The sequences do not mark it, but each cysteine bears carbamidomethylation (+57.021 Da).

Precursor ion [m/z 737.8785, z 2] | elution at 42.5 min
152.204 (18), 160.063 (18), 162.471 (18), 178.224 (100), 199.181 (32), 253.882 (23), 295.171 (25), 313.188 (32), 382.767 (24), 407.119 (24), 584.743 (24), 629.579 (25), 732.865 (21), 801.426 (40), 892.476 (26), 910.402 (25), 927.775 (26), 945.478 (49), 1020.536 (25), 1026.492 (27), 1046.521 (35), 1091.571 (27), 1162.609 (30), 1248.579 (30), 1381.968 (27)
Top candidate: LLDSTGSPTSNGIGR, 0.90
Modifications: none; Theoretical neutral mass: 1473.7423 Da; Mass error: +0.1 ppm; Cleavages seen: 4 of 14; Source protein: LCCL domain-containing protein (PBANKA_1035200, A0A509ANB6); Organism: Plasmodium berghei; Measured neutral mass: 1473.742 Da; Order taken from the database: D3-S4, G6-S7, P8-R15
Fragment matches:
* 945.478 = y10
* 801.426 = y8
* 1046.521 = y11
* 199.181 = a2
* 1248.579 = y13

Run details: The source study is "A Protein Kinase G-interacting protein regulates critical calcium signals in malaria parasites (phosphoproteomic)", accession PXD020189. Derived from Plasmodium berghei ANKA. The study examines how the cGMP-dependent protein kinase PKG controls calcium signals in malaria parasites through its partner protein ICM1. Phosphoproteomic analysis in Plasmodium berghei gametocytes maps a densely phosphorylated ICM1 region whose phosphorylation depends on PKG activity. Proteins separated by SDS-PAGE, 180-220 kDa band excised, in-gel trypsin digestion, TiO2 then Fe-NTA phosphopeptide enrichment; nanoLC C18 90 min gradient, Orbitrap Fusion Lumos DDA with HCD. Conditions of this sample: strain: ANKA. For digestion, trypsin was used. Recorded on Orbitrap Fusion Lumos.